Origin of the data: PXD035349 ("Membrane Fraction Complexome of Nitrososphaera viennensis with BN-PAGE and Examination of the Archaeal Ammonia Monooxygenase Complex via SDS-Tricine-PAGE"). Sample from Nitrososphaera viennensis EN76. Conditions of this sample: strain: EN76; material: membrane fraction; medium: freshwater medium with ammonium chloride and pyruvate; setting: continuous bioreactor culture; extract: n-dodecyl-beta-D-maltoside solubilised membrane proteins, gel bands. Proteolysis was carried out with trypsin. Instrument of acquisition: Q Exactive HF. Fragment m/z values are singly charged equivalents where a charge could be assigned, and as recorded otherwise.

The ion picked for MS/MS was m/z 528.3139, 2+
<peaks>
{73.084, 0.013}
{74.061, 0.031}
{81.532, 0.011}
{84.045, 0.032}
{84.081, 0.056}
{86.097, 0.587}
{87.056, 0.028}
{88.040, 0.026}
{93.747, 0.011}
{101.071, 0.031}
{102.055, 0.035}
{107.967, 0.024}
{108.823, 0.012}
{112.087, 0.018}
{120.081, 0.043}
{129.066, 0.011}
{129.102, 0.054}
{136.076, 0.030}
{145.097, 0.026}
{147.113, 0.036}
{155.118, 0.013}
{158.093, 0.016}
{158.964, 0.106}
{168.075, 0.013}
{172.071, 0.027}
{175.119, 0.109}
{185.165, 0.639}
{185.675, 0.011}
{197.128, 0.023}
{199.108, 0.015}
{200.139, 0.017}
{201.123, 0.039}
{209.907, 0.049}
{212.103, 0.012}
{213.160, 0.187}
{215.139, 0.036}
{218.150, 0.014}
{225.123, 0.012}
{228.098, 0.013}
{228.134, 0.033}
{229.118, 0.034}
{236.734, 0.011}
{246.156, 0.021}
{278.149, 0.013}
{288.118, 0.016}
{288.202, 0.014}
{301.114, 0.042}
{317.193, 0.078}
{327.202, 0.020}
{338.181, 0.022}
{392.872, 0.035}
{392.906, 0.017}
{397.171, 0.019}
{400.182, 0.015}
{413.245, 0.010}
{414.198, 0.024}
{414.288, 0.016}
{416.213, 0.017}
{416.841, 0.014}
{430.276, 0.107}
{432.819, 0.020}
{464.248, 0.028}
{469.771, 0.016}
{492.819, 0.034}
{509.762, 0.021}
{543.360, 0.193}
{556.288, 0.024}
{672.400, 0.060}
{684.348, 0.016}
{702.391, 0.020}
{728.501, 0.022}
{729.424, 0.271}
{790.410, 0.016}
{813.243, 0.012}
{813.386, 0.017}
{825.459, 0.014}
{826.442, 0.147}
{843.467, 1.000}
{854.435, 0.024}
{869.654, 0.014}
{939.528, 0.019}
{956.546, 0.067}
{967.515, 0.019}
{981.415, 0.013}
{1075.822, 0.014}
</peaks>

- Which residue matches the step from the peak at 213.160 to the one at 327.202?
  The difference is 114.042, which corresponds to asparagine (N), residue mass 114.043.

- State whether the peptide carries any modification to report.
  No, none.

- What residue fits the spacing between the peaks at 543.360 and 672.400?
  The separation is 129.040, consistent with glutamate (E) at residue mass 129.043.

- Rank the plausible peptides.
  VINGELLAAR
Assignment confidence: 0.99

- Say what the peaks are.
  84.045 = immonium E-H2O | 86.097 = immonium L/I | 87.056 = immonium N | 102.055 = immonium E | 112.087 = immonium R-NH3 | 158.093 = y1-NH3 | 172.071 = internal NG | 175.119 = y1 | 185.165 = a2 | 200.139 = internal IN-CO | 213.160 = b2 | 228.134 = internal IN | 246.156 = y2 | 301.114 = internal NGE | 317.193 = y3 | 327.202 = b3 | 414.198 = internal INGE | 430.276 = y4 | 469.771 = y9-H2O++ | 543.360 = y5 | 672.400 = y6 | 729.424 = y7 | 825.459 = y8-H2O | 826.442 = y8-NH3 | 843.467 = y8 | 939.528 = y9-NH3 | 956.546 = y9

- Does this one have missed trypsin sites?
  No site was missed.

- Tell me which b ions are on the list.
  b2 and b3.